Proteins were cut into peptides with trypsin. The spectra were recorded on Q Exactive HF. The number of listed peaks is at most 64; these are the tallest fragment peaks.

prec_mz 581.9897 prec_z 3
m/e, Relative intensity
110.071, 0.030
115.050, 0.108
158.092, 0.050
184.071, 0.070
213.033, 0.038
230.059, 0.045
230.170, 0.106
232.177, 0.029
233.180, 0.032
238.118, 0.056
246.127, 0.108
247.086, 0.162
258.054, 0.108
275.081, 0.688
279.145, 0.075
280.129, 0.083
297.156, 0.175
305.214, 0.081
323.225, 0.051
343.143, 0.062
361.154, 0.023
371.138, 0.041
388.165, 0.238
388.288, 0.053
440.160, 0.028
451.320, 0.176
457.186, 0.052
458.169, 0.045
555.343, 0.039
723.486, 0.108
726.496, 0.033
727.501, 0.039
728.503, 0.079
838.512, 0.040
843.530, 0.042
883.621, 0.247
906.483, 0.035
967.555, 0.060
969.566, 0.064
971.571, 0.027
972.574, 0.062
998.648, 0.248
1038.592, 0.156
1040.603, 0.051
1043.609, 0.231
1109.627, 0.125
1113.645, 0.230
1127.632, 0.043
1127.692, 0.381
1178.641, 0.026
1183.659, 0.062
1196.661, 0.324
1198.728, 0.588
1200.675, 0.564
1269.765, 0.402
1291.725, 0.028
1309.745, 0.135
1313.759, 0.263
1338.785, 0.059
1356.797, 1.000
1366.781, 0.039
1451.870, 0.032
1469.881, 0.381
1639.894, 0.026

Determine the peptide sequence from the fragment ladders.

With m/z 581.9897 and charge 3+, the precursor has a neutral mass of 1742.947 Da.

The y series is read from the C-terminus and starts from water plus a proton (19.018):
y1 451.320: +432.302 = K(+304.21)
y2 883.621: +432.301 = K(+304.21)
y3 998.648: +115.027 = D
y4 1127.692: +129.044 = E
y5 1198.728: +71.036 = A
y6 1269.765: +71.037 = A
y7 1356.797: +87.032 = S
y8 1469.881: +113.084 = L/I
Remaining mass between the last y ion and MH+: 274.07 = possibly C(+57.02) + N

Series: b; read from: N-terminus; start: a proton (1.007):
b2 275.081: +274.074 = possibly C(+57.02) + N
b3 388.165: +113.084 = L/I

Partial sequence: [274.074 Da]LSAAEDK[TMTpro]K[TMTpro]. Any L could be I.

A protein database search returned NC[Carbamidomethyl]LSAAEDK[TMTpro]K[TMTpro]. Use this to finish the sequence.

Gap 274.074 -> NC[Carbamidomethyl] (274.074)
Its calculated mass is 1742.948 Da, and the precursor gives 1742.947.

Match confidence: 99%
Peak labels: 451.320 (y1); 883.621 (y2); 998.648 (y3); 1127.692 (y4); 1198.728 (y5); 1269.765 (y6); 1356.797 (y7); 1469.881 (y8); 275.081 (b2); 388.165 (b3); 555.343 (y4-18^2); 1338.785 (y7-18); 1451.870 (y8-18); 258.054 (b2-17); 371.138 (b3-17); 457.186 (b4-18); 458.169 (b4-17); 247.086 (a2); 343.143 (int(C[Carbamidomethyl]LS-18)); 361.154 (int(C[Carbamidomethyl]LS)); 305.214 (whole tag)